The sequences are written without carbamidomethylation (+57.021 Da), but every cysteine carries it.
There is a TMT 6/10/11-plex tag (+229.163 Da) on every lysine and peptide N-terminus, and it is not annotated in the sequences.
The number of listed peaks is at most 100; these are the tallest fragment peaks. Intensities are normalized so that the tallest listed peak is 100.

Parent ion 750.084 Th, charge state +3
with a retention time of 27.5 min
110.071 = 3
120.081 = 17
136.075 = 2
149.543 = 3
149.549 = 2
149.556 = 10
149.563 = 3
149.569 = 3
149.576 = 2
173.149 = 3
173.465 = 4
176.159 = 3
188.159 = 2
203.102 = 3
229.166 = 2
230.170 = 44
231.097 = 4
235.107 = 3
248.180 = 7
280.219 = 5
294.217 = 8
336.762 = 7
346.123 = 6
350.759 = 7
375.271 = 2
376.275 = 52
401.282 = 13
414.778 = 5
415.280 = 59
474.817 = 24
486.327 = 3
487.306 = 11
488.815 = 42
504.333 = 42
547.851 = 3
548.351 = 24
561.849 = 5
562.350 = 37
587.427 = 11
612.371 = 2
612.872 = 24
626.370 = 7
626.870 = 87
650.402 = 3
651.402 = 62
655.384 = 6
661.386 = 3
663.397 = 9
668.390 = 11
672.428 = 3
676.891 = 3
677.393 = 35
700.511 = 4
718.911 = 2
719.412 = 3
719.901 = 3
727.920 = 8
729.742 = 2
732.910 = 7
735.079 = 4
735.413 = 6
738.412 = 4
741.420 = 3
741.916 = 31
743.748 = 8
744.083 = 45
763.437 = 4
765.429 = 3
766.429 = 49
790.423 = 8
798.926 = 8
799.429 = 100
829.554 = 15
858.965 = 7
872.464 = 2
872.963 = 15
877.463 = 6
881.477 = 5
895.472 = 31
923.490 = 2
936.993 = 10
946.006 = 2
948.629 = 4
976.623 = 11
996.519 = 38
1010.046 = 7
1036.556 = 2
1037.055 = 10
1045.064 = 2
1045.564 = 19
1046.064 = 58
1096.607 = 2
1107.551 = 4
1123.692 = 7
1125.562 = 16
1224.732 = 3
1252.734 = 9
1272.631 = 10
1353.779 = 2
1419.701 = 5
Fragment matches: 120.081 is imm. F, 203.102 is ET-CO internal, 230.170 is tag ion, 231.097 is ET internal, 294.217 is b1^2, 346.123 is TED internal, 350.759 is b2^2, 376.275 is y1, 415.280 is b3^2, 486.327 is y2-H2O, 487.306 is y2-NH3, 488.815 is b4^2, 504.333 is y2, 562.350 is b5^2, 587.427 is b1, 626.870 is b6^2, 651.402 is y3, 668.390 is b7-H2O^2, 677.393 is b7^2, 700.511 is b2, 732.910 is b8-H2O^2, 741.916 is b8^2, 744.083 is parent-H2O^3, 766.429 is y4, 790.423 is b9-H2O^2, 799.429 is b9^2, 829.554 is b3, 872.963 is b10^2, 877.463 is y5-H2O, 895.472 is y5, 936.993 is b11^2, 948.629 is a4, 976.623 is b4, 996.519 is y6, 1107.551 is y7-H2O, 1123.692 is b5, 1125.562 is y7, 1224.732 is a6, 1252.734 is b6, 1272.631 is y8, 1353.779 is b7, 1419.701 is y9
Proposed peptide: KLEFFETEDFQK
Certainty: 0.99
PTMs: only the fixed ones | Formula: C97[13C]12H165N18[15N]3O29 | Share of listed intensity explained: 72% | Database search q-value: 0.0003 | Species: Chaetomium thermophilum | Precursor neutral mass: 2247.230 Da | Order not shown by the fragments: none

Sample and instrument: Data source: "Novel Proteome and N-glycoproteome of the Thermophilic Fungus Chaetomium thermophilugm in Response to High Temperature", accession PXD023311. Source species: Thermochaetoides thermophila. The sample: strain: CGMCC 3.17990; material: mycelium; medium: CCM medium; time: 3 days growth; temperature: 30, 50 and 55 °C mixed in one TMT set; fraction: 18. Protease: trypsin. Note that the data were acquired on Q Exactive Plus with HCD fragmentation.